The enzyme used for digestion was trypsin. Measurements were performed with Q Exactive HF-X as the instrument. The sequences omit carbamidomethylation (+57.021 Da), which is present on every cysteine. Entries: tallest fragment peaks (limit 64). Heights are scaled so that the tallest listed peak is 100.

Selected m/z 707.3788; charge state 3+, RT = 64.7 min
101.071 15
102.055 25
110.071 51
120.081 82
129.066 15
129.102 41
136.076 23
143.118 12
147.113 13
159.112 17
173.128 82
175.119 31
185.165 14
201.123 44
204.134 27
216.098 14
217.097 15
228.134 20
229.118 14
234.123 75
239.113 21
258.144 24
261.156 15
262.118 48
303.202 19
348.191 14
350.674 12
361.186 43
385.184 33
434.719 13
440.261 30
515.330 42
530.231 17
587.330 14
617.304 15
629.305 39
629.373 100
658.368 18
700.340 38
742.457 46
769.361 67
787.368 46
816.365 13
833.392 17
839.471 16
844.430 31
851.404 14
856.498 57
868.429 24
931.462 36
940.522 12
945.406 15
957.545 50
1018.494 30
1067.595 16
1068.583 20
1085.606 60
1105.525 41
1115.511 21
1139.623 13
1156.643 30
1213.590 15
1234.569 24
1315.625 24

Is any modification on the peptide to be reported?
No, none to report.

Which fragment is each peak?
y6 629.373, immonium F 120.081, int. SL-CO 173.128, a2 234.123, y11 1085.606, y8 856.498, y9 957.545, b2 262.118, y7 742.457, int. SL 201.123, b3 361.186, y5 515.330, y1 175.119, y12 1156.643, b9-NH3 1018.494, int. VQ 228.134, y11-NH3 1068.583, b7-H2O 833.392, y11-H2O 1067.595, y8-NH3 839.471, b5 617.304, immonium Q 101.071, int. AG 129.066, b7 851.404, int. TN 216.098, int. FSL 348.191, y12-NH3 1139.623, y9-NH3 940.522

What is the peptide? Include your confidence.
NFVQQFSLAGATNLNGGLLR (99%)
Another precursor seems to contribute: HTFSGVASVESSSGEAFHVGK [z=3] - y1 147.113, y2 204.134, b2 239.113, y3 303.202, y4 440.261, y5 587.330, b6 629.305, y6 658.368, b7 700.340, b8 787.368, y8 844.430, y9 931.462, y11 1105.525, y12 1234.569